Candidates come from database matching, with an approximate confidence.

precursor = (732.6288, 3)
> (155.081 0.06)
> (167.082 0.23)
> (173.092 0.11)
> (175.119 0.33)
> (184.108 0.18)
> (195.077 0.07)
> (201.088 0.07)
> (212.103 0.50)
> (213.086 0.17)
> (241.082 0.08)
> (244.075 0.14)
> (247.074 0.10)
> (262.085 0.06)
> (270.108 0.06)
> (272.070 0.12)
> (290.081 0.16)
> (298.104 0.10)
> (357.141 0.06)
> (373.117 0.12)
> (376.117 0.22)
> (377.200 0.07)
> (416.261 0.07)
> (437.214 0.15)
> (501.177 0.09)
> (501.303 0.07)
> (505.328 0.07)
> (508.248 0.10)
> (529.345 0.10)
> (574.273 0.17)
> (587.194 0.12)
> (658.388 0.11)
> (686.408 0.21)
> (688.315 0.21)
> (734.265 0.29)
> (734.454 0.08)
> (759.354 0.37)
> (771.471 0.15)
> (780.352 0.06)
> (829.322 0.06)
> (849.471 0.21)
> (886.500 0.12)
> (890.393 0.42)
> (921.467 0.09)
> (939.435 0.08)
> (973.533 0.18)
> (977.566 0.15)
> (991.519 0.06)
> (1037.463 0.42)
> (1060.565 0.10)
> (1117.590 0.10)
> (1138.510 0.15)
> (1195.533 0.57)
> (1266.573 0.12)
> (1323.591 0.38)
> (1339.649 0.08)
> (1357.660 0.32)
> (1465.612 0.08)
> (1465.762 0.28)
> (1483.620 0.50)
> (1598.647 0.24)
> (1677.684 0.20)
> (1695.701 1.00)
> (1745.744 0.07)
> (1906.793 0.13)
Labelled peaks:
175.119 y1
184.108 internal-PN-CO
212.103 internal-PN
213.086 internal-PD
262.085 a2
272.070 b2-H2O
290.081 b2
373.117 internal-PDC[+57.0215]
437.214 y3
501.177 b4
574.273 y4
688.315 y5
759.354 y6
890.393 y7
1037.463 y8
1138.510 y9
1195.533 y10
1266.573 y11
1323.591 y12
1465.612 y13-H2O
1483.620 y13
1598.647 y14
1677.684 y15-H2O
1695.701 y15
1906.793 y17
Proposed peptide: EC[+57.0215]PNPDC[+57.0215]GAGTFMANHFDR 0.99
Molecular formula: C90H130N28O31S3; Monoisotopic mass: 2194.8619 Da; Explained intensity: 59%; Bond coverage: 15 of 18; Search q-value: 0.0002; Precursor neutral mass: 2194.865 Da; Stretches of unproven order: E1-C2, P3-N4, F17-D18

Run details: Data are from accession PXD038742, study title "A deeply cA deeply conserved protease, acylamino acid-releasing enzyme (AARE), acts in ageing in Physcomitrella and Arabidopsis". Sample conditions: organism: Physcomitrella patens. The proteins had been digested by trypsin. Instrument for these spectra: Q Exactive.